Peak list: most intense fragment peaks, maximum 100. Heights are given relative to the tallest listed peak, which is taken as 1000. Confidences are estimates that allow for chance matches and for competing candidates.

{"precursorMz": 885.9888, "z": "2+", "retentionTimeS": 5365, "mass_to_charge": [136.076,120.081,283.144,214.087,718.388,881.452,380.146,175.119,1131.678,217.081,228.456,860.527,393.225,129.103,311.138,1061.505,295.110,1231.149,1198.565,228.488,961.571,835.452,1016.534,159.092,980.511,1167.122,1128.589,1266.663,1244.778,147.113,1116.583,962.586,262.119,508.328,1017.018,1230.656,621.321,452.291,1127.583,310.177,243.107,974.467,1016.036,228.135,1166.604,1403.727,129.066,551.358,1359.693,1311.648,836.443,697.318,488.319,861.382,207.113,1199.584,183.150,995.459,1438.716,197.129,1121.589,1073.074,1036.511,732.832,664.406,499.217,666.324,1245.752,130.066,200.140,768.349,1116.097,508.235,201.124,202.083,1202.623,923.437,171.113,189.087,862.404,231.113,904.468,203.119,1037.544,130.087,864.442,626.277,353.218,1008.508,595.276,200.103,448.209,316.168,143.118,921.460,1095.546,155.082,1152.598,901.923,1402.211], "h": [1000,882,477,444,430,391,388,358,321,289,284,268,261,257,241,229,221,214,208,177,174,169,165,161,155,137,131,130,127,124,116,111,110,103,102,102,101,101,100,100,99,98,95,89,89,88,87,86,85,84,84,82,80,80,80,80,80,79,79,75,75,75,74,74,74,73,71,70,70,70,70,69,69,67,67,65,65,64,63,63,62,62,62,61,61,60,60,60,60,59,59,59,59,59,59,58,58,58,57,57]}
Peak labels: 147.113 y_1+, 310.177 y_2+, 664.406 y_6+, 860.527 y_8+, 961.571 y_9+, 1131.678 y_11+, 1244.778 y_12+, 217.081 b_2+, 380.146 b_3+, 697.318 b_6+, 1008.508 b_9+, 129.103 y_1-H2O+, 130.087 y_1-NH3+, 189.087 a_2+, 980.511 a_9+, 353.218 PVGV internal, 452.291 PVGVV internal, 551.358 PVGVVV internal, 120.081 Imm-F, 136.076 Imm-Y
Top hit: SEYFLGLTPVGVVVYK
Chance of being right: 99%
Mods: none
Calculated monoisotopic mass: 1769.9604 Da
Precursor error: +1.5 ppm
Cleavages seen: 11 of 15
Organism: Homo sapiens
Observed mass: 1769.963 Da

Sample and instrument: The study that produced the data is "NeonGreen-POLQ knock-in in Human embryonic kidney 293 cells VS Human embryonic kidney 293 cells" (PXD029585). The sample analysed here came from Homo sapiens. Recorded for this sample: strain: HEK-293T; material: nuclear extract; extract: mNeonGreen-Trap immunoprecipitation. Enzyme: trypsin. How were the spectra acquired? On Orbitrap Exploris 480, using HCD.